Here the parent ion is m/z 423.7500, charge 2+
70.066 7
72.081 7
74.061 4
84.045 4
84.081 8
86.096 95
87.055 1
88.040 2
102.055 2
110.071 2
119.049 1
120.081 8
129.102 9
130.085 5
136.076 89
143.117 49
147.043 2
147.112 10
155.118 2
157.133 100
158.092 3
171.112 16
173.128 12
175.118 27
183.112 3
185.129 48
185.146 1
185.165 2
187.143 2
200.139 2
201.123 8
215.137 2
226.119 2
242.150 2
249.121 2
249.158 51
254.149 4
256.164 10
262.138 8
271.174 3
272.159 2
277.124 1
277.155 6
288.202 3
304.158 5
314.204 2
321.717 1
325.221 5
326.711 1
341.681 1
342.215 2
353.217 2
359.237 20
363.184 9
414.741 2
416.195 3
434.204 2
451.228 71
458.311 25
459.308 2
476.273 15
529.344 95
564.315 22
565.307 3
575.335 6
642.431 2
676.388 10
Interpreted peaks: Imm-V at 72.081, Imm-T at 74.061, Imm-K-17 at 84.081, Imm-L/I at 86.096, Imm-D at 88.040, y1-18 at 129.102, y1-17 at 130.085, a2 at 143.117, y1 at 147.112, b2 at 171.112, b3-18 at 254.149, y2 at 262.138, b3 at 272.159, LTV internal at 314.204, b4-18 at 353.217, y3 at 363.184, precursor-18(2+) at 414.741, y4 at 476.273, y5 at 575.335, y6 at 676.388
Sequence: GLTVLTDK
Estimated probability: 99%
Alternatives: none
Formula: C37H67N9O13
Precursor error: -0.5 ppm
Matched intensity: 28%
Bonds covered: 6 of 7
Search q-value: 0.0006
Source protein: Choline-phosphate cytidylyltransferase (PCT1, P13259)
Protein's organism: Saccharomyces cerevisiae
Precursor neutral mass: 845.485 Da
Order not fixed by the main ion series: G1-L2

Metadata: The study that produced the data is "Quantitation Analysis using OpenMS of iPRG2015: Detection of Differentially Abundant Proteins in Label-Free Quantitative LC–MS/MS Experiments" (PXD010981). Organism(s): Saccharomyces cerevisiae. The proteins underwent trypsin digestion. The instrument was Q Exactive, and the fragmentation method was HCD.